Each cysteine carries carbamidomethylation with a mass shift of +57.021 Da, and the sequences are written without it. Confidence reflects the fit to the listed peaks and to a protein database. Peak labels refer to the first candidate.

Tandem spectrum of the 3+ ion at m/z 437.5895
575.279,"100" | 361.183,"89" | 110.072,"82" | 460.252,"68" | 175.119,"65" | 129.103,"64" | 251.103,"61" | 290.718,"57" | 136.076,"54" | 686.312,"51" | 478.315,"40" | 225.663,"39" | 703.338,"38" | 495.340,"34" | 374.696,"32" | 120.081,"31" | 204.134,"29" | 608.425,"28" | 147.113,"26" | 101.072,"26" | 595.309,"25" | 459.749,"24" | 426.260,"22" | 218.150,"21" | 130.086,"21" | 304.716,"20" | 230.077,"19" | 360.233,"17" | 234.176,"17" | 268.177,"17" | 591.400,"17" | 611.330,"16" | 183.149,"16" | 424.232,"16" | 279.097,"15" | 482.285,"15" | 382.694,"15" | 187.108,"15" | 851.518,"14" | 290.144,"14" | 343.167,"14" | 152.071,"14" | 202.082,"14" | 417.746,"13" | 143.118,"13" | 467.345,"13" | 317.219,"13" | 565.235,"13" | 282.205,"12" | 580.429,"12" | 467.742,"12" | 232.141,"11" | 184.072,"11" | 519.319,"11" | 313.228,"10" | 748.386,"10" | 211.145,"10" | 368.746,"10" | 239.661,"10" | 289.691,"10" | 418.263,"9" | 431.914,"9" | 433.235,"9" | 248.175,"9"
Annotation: y(1) = 175.119; y(2) = 290.144; y(3) = 361.183; y(4) = 460.252; y(5) = 575.279; y(6) = 703.338; b(4) = 495.340; b(4)++ = 248.175; b(5) = 608.425; b(5)++ = 304.716; b(6)++ = 368.746; b(7) = 851.518; b(7)++ = 426.260; y(3)-H2O = 343.167; y(6)-NH3 = 686.312; b(2)-NH3 = 268.177; b(4)-NH3 = 478.315; b(4)-NH3++ = 239.661; b(5)-NH3 = 591.400; b(6)-NH3++ = 360.233; b(7)-NH3++ = 417.746; a(4) = 467.345; a(5) = 580.429; p-NH3+++ = 431.914; internal PI-CO = 183.149; internal PI = 211.145; immonium Q = 101.072
Best hit: KRPILQDVADR
Reliability: 0.99
Other candidates: none close
Mods: none | Elemental formula: C56H99N19O17 | Calculated monoisotopic mass: 1309.7466 Da | Error: +0.0 ppm | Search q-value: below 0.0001 | Source protein: Gluconate operon transcriptional repressor GntR (gntR, A0A6L9JWB8) | Location: 4-14 | Observed mass: 1309.747 Da

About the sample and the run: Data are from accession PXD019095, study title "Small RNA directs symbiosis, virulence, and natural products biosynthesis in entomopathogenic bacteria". The specimen is from Photorhabdus laumondii. enzyme=trypsin. Instrument for these spectra: Q Exactive.